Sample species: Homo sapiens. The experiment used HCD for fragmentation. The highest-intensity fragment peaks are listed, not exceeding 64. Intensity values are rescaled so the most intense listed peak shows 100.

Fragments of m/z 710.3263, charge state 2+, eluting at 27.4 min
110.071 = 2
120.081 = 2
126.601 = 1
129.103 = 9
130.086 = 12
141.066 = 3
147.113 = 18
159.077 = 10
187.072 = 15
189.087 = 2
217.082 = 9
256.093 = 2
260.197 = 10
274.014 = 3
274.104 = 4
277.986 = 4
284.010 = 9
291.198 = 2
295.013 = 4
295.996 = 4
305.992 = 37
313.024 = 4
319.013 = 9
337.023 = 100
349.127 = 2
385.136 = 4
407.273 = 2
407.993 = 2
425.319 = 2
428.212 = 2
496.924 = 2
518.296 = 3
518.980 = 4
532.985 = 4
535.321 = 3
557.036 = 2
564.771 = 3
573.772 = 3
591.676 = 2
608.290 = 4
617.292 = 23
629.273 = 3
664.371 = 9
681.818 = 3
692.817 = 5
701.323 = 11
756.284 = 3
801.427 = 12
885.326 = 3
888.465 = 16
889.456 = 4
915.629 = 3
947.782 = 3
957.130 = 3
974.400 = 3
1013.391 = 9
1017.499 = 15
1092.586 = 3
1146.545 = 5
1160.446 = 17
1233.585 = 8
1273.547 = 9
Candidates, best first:
- GESEESHEQFLK 99%
Chemical formula: C60H90N16O24
Theoretical neutral mass: 1418.6314 Da
Explained peaks:
- 110.071: immonium H
- 120.081: immonium F
- 129.103: y1-H2O
- 130.086: y1-NH3
- 147.113: y1
- 159.077: a2
- 187.072: b2
- 189.087: internal ES-CO
- 217.082: internal ES
- 256.093: b3-H2O
- 260.197: y2
- 274.104: b3
- 385.136: b4-H2O
- 407.273: y3
- 518.296: y4-NH3
- 535.321: y4
- 564.771: y9-H2O^2+
- 573.772: y9^2+
- 608.290: y10-H2O^2+
- 617.292: y10^2+
- 664.371: y5
- 681.818: y11^2+
- 701.323: precursor-H2O^2+
- 756.284: b7
- 801.427: y6
- 885.326: b8
- 888.465: y7
- 1013.391: b9
- 1017.499: y8
- 1146.545: y9
- 1160.446: b10
- 1233.585: y10
- 1273.547: b11